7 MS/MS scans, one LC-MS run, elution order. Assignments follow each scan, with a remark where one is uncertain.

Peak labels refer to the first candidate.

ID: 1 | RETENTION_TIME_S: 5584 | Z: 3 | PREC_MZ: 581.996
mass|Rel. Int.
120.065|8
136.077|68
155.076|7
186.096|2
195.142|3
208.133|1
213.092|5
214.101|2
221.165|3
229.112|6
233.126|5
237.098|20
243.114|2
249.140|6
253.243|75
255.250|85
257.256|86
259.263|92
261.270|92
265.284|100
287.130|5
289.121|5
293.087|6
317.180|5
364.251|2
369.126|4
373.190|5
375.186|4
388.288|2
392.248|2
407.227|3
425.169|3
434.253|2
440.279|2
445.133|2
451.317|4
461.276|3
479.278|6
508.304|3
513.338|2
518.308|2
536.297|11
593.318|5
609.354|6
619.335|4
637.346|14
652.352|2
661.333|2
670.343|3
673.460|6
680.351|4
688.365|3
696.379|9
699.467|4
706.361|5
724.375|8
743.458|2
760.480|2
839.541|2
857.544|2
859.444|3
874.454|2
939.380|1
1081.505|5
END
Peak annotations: imm. Y = 136.077, a1 = 364.251, b1 = 392.248, y1 = 451.317, b2 = 479.278, a3 = 508.304, b3 = 536.297, a4 = 609.354, b4-H2O = 619.335, b4 = 637.346, a5 = 696.379, b5-H2O = 706.361, b5 = 724.375, y4-NH3 = 743.458, y4 = 760.480, y5-H2O = 839.541, y5 = 857.544, b8 = 1081.505
Top hit: (+304.21)-SSGTSYPD(-18.01)VLK(+304.21) (prob. 75%); alternatively another sequence or form (prob. 25%)

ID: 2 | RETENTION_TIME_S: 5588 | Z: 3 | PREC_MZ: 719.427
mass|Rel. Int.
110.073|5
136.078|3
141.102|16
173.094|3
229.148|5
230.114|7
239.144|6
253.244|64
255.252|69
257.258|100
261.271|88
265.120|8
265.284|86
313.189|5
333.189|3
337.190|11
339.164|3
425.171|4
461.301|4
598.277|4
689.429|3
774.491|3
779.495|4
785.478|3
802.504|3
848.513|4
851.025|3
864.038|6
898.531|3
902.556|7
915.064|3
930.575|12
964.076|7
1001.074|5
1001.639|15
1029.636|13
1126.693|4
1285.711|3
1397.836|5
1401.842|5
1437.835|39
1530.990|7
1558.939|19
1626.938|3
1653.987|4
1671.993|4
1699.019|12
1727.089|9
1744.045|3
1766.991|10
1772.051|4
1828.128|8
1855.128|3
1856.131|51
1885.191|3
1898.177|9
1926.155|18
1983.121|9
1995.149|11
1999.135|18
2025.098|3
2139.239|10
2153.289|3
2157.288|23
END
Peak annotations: y2 = 230.114, y6 = 598.277, b3 = 689.429, b4-NH3 = 785.478, b4 = 802.504, b10(2+) = 864.038, b5 = 930.575, b12(2+) = 964.076, a6 = 1001.639, b6 = 1029.636, b7 = 1126.693, b10 = 1727.089, a11 = 1828.128, b11 = 1856.131
Top hit: (+304.21)-RVEIQVPK(+304.21)PAEAPN (prob. 75%); alternatively another sequence or form (prob. 25%)

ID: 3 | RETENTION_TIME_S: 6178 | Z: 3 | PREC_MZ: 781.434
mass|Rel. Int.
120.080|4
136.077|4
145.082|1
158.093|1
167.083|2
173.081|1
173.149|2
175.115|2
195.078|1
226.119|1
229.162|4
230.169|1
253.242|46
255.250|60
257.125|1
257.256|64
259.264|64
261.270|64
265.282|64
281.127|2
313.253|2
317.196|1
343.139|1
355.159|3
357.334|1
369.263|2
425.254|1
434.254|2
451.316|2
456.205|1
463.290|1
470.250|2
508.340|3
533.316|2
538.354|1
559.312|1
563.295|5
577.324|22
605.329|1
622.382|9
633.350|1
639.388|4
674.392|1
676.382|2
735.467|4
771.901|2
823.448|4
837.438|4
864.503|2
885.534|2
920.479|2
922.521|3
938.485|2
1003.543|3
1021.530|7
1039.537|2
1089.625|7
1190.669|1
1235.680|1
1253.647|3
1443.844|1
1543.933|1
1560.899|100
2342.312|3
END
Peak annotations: imm. Y = 136.077, y1 = 451.316, b2 = 463.290, y2 = 508.340, b3-H2O = 559.312, b3 = 577.324, y3 = 622.382, y4 = 735.467, b5 = 837.438, y5 = 864.503, b6-H2O = 920.479, b6 = 938.485, b7-H2O = 1021.530, b7 = 1039.537, y7 = 1089.625, y8 = 1190.669, b9 = 1253.647
Top hit: (+304.21)-GTNPYTTITPQEINGK(+304.21) (prob. 90%)

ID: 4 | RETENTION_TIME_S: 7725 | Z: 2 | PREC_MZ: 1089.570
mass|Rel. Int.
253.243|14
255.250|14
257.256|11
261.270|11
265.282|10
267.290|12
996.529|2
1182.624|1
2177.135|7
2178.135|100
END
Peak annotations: y6 = 996.529, b7 = 1182.624, parent = 2178.135
Top hit: (+304.21)-EYC(+57.02)IQALPEFDGK(+304.21) (prob. 60%); alternatively another sequence or form (prob. 40%)

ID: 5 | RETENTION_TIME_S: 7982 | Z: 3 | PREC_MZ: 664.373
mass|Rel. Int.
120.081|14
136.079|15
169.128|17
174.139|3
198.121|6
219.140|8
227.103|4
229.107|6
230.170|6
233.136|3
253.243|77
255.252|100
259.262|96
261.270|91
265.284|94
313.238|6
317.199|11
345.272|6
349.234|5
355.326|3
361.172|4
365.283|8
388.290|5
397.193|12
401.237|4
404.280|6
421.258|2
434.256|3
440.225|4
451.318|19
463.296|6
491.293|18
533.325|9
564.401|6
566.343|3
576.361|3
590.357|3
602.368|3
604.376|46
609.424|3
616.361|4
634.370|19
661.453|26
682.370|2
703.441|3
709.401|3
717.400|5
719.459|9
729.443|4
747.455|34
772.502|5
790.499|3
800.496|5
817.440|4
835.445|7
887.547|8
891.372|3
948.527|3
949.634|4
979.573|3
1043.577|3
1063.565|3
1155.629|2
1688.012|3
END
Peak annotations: y1 = 451.318, a1 = 463.296, b1 = 491.293, y2 = 566.343, b2 = 604.376, a4 = 772.502, b4 = 800.496, y5-H2O = 817.440, y5 = 835.445, y6 = 948.527, b6 = 1043.577, y7 = 1063.565
Top hit: (+304.21)-WLPVQDLGT(-18.01)EDK(+304.21) (prob. 25%); alternatively (+304.21)-WLPVQDLGTE(-18.01)DK(+304.21) (prob. 10%); alternatively another sequence or form (prob. 65%)

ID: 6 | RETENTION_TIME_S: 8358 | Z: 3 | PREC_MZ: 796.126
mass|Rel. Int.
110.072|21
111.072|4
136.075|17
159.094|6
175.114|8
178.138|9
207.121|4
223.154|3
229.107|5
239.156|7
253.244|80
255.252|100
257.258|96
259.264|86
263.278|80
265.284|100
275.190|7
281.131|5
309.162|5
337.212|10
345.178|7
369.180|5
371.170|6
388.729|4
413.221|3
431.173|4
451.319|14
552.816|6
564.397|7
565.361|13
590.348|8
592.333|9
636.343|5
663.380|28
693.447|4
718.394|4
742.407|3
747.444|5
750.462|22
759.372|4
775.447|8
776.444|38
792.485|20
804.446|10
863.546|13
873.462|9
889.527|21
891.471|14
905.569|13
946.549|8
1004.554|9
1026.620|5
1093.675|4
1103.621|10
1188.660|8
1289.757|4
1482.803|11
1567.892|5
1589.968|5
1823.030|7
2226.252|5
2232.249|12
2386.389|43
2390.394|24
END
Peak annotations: imm. Y = 136.075, y1 = 451.319, y2 = 564.397, b3 = 592.333, y3 = 693.447, y4 = 750.462, b5 = 776.444, y5 = 863.546, b6 = 889.527, b7 = 946.549, y6 = 1026.620, b9 = 1188.660
Top hit: (+304.21)-SAEAILGQNTAYLGELK(+304.21) (prob. 90%)

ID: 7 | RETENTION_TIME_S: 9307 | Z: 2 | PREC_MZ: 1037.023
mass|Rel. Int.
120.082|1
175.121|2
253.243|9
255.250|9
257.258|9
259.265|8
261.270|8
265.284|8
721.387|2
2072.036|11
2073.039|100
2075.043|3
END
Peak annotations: imm. F = 120.082, y1 = 175.121, b4 = 721.387, parent = 2073.039
Top hit: (+304.21)-GIMDAANFEQFLQER (prob. 60%); alternatively another sequence or form (prob. 40%)

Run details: Sample source (organism): Cricetulus griseus. Sample conditions: run type: fraction series; strain: CHO-K1 GS; material: cells; extract: tryptic peptides, high pH reversed-phase fraction; fraction: fraction 3. Digested with trypsin. Mass spectrometer: timsTOF Pro.